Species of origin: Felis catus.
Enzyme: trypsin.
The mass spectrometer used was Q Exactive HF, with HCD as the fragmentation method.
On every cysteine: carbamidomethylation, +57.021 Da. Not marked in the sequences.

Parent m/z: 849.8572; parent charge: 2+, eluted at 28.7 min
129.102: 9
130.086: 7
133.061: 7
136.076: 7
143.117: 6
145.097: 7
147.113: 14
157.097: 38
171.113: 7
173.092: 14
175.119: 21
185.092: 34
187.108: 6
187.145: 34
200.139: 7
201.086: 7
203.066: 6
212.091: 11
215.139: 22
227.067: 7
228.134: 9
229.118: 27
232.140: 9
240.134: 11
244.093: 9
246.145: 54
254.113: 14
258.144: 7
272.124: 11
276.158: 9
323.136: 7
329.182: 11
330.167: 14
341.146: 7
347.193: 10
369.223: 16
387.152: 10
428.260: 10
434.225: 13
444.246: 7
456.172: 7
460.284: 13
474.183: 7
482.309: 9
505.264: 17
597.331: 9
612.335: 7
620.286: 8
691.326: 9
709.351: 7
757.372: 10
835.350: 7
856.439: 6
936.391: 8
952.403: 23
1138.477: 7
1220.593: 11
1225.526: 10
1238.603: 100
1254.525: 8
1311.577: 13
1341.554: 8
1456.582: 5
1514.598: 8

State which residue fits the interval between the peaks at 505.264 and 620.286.
The residue matching the gap of 115.022 is aspartate (D), residue mass 115.027.

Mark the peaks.
y1-H2O = 129.102, y1-NH3 = 130.086, y1 = 147.113, a2 = 157.097, b2 = 185.092, b3-H2O = 254.113, y2-H2O = 258.144, b3 = 272.124, y2 = 276.158, y3-H2O = 329.182, y3-NH3 = 330.167, b4-H2O = 341.146, y3 = 347.193, internal PSSD = 387.152, y4 = 434.225, b5-H2O = 456.172, b5 = 474.183, y5 = 505.264, y6 = 620.286, y7 = 691.326, y9 = 952.403, y10 = 1138.477, y11 = 1225.526, y14 = 1514.598

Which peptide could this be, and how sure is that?
1. SPSSDSWTCADASAEK (0.99)

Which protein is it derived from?
Arf-GAP domain-containing protein (ARFGAP1, A0ABI7WFX5), residues 350 to 365.